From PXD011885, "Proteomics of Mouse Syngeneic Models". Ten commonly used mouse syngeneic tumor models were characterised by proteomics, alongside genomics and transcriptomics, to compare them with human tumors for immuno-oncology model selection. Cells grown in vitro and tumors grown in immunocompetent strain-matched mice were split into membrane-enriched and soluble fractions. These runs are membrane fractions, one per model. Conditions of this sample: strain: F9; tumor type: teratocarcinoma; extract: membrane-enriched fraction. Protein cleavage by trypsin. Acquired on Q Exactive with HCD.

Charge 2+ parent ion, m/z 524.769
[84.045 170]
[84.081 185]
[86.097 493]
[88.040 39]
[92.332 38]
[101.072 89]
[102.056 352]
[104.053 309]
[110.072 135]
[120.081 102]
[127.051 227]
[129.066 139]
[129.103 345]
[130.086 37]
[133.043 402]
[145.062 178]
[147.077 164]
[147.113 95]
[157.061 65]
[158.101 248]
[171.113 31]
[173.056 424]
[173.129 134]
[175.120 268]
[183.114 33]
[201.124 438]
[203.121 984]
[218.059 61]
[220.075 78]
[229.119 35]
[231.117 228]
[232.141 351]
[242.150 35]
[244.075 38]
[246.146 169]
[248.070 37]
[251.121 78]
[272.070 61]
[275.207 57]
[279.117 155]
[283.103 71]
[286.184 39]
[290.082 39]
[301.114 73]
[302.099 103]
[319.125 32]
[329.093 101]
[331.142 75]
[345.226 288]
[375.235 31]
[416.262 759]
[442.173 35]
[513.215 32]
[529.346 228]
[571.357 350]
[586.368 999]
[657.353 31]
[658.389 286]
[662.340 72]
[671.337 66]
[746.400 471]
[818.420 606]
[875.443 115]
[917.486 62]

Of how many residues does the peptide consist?
Number of residues: 9.

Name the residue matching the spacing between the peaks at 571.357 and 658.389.
A gap of 87.032 fits serine (S), residue mass 87.032.

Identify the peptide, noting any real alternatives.
MVC(cam)SPVTVR
Estimated confidence: 0.99

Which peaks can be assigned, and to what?
175.120: y1 | 375.235: y3 | 571.357: y5 | 286.184: y5++ | 658.389: y6 | 818.420: y7 | 917.486: y8 | 231.117: b2 | 203.121: a2 | 104.053: imm(M) | 133.043: imm(C(cam))
Likely also present: GDEC(cam)GLALGR (2+, m/z 524.25): 173.056: b2 | 232.141: y2 | 302.099: b3 | 345.226: y3 | 416.262: y4 | 529.346: y5 | 586.368: y6 | 746.400: y7 | 875.443: y8